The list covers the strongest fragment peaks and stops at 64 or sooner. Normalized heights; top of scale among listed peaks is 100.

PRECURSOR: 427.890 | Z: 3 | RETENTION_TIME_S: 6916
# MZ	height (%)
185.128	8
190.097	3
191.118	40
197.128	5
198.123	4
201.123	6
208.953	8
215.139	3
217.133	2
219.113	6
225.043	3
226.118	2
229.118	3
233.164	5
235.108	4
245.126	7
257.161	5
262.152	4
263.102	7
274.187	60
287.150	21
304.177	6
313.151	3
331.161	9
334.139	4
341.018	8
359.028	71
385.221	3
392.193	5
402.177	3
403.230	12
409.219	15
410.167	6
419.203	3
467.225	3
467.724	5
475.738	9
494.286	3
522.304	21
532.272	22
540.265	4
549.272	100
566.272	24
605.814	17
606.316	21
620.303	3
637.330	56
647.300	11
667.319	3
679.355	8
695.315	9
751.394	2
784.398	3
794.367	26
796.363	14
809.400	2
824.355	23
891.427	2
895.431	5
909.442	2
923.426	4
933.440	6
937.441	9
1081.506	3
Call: ALFRFDEEVR (99%)
Chemical formula: C58H88N16O17
Explained intensity: 43%
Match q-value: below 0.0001
Protein: Ferritin (ftn, Q8KBP5)
Order not fixed by the main ion series: V9-R10
What each peak is: b2 at 185.128 | y2-NH3 at 257.161 | y2 at 274.187 | y3-H2O at 385.221 | y3 at 403.230 | RFD internal at 419.203 | y7-NH3²⁺ at 467.225 | y7²⁺ at 475.738 | y4 at 532.272 | y8-H2O²⁺ at 540.265 | y8²⁺ at 549.272 | FRFD internal at 566.272 | y9²⁺ at 605.814 | y9²⁺+i at 606.316 | y5 at 647.300 | y6 at 794.367 | y7-NH3 at 933.440

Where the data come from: The sample was prepared from Chlorobaculum tepidum TLS. The proteins were cleaved with trypsin. Fragmented using HCD.